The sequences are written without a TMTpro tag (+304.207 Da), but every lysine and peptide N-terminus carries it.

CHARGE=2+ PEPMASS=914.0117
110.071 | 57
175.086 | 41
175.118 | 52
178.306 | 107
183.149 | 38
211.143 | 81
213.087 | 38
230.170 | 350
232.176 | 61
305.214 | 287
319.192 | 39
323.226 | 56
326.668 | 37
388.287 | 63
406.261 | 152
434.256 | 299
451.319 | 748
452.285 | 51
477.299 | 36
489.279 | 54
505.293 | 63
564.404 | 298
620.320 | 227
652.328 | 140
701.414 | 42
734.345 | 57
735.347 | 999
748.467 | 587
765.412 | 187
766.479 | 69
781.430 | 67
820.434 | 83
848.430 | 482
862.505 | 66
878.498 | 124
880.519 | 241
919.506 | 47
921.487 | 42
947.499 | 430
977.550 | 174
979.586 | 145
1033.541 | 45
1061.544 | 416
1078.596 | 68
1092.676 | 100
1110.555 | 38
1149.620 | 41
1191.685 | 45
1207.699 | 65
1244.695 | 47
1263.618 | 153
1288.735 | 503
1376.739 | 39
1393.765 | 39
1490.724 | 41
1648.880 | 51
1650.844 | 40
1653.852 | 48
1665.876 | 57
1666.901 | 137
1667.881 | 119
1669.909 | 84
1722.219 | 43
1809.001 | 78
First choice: EADDIVNW[+15.9949]LK [0.90]
Modifications: oxidation on W8
Molecular formula: C70[13C]14H133N15[15N]4O25
Mass error: +1.0 ppm
Explained intensity: 64%
Bonds covered: 9 of 9
Protein's organism: Mus musculus
Order not fixed by the main ion series: none
Peak assignments: 305.214 (tag ion), 406.261 (a1), 434.256 (b1), 451.319 (y1), 477.299 (a2), 505.293 (b2), 564.404 (y2), 620.320 (b3), 735.347 (b4), 748.467 (y3-H2O), 766.479 (y3), 820.434 (a5), 848.430 (b5), 862.505 (y4-H2O), 880.519 (y4), 919.506 (a6), 947.499 (b6), 979.586 (y5), 1033.541 (a7), 1061.544 (b7), 1092.676 (y6), 1207.699 (y7), 1263.618 (b8), 1376.739 (y9-NH3), 1393.765 (y9)

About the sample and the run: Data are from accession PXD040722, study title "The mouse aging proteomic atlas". Organism(s): Mus musculus. Conditions of this sample: strain: C57BL/6J; genotype: wild type; mixed in run: ages 6, 15, 24 and 30 months. enzyme=trypsin. The peptides were measured on Orbitrap Fusion Lumos.